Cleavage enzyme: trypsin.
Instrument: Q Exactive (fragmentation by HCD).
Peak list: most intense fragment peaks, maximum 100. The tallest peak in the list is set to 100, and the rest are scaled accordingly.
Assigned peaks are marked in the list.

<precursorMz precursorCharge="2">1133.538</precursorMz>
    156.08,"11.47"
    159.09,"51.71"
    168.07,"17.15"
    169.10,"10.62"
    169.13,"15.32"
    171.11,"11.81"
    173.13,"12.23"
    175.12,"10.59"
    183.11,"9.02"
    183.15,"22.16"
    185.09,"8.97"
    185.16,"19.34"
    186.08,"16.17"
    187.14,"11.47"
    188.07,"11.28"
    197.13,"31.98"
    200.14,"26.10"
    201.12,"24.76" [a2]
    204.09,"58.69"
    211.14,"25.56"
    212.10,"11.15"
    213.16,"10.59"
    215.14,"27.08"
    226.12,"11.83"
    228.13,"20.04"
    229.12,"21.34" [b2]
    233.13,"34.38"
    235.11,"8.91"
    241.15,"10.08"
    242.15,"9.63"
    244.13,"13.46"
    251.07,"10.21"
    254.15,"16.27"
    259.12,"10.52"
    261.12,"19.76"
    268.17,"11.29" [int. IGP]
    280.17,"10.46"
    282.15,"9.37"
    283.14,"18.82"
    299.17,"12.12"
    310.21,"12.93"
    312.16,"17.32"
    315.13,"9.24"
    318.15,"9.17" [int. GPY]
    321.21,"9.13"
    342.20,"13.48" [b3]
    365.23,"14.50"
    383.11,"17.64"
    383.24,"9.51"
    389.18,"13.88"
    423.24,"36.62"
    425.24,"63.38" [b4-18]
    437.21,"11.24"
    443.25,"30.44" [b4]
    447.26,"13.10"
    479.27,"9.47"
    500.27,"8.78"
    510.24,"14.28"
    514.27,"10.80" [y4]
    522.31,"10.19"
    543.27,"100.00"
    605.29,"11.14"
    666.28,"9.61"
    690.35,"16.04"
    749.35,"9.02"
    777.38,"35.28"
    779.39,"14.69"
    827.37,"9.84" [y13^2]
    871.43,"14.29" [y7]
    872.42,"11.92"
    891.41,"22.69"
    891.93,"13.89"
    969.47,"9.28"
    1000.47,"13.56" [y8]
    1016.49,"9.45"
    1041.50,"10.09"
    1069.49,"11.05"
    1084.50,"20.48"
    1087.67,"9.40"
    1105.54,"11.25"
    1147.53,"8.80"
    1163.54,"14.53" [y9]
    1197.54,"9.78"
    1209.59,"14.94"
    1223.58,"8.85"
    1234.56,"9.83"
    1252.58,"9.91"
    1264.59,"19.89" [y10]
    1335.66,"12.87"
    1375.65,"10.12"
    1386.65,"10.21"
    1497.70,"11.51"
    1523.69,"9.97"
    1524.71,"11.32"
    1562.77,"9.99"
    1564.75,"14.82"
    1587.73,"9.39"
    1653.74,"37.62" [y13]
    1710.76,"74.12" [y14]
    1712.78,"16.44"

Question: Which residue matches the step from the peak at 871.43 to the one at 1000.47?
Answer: The spacing of 129.04 matches glutamate (E), whose residue mass is 129.04.

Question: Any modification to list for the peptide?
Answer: No.

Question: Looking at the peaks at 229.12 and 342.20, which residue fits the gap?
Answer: Measured gap 113.08 versus residue mass 113.08: a match to leucine or isoleucine (L/I).

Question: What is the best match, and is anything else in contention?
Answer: LDITIGPYETYEDEIFGYK
How sure: 0.99
Could also be: none

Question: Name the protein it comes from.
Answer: Nudix hydrolase 3 (NUDT3, Q8L831, Arabidopsis thaliana), residues 448 to 466; number of other genes with the same peptide: 2.